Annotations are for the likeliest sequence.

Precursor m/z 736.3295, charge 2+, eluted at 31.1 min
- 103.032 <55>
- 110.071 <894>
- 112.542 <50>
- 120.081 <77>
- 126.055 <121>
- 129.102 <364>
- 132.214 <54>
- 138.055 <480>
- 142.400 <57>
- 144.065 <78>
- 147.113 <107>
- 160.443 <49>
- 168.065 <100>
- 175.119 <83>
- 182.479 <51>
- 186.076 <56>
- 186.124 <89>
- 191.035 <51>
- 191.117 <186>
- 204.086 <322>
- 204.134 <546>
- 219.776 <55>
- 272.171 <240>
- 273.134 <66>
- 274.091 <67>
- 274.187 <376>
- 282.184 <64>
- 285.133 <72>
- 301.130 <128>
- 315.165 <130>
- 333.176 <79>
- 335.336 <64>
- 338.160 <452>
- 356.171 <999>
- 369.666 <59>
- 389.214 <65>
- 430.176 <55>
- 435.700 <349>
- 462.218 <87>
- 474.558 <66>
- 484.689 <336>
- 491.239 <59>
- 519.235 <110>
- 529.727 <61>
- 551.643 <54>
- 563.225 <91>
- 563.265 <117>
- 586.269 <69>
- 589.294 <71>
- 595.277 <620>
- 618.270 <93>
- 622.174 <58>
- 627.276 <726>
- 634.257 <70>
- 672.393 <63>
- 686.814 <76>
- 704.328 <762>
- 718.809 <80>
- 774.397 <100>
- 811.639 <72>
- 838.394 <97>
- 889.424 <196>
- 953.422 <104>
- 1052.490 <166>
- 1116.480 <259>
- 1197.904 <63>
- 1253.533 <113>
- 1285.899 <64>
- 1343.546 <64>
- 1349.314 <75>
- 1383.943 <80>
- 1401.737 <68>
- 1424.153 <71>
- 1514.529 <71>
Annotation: 147.113 is y1+ | 204.134 is y2+ | 333.176 is y3+ | 462.218 is y4+ | 563.265 is y5+ | 838.394 is y7+ | 953.422 is y8+ | 1116.480 is y9+ | 1253.533 is y10+ | 627.276 is y10++ | 356.171 is b3+ | 519.235 is b4+ | 634.257 is b5+ | 129.102 is y1-H2O+ | 186.124 is y2-H2O+ | 315.165 is y3-H2O+ | 774.397 is y7-CH4SO+ | 889.424 is y8-CH4SO+ | 1052.490 is y9-CH4SO+ | 595.277 is y10-CH4SO++ | 618.270 is y10-H2O++ | 338.160 is b3-H2O+ | 191.117 is a2+ | 491.239 is a4+ | 704.328 is prec-CH4SO++ | 273.134 is int HY-CO | 285.133 is int FH | 301.130 is int HY | 563.225 is int FHYD | 110.071 is immonium H | 120.081 is immonium F
Peptide call: AFHYDM[+15.9949]KTEEGK (very high)
Mods: oxidation on M6
Calculated monoisotopic mass: 1470.6449 Da
Mass error: -0.3 ppm
Matched intensity: 64%
Bonds covered: 9 of 11
Organism: Equus caballus
Residues the ladder does not order: A1-F2, M6-K7

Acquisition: The biological material was derived from Equus caballus. Protease used: trypsin. The spectra were recorded on Q Exactive.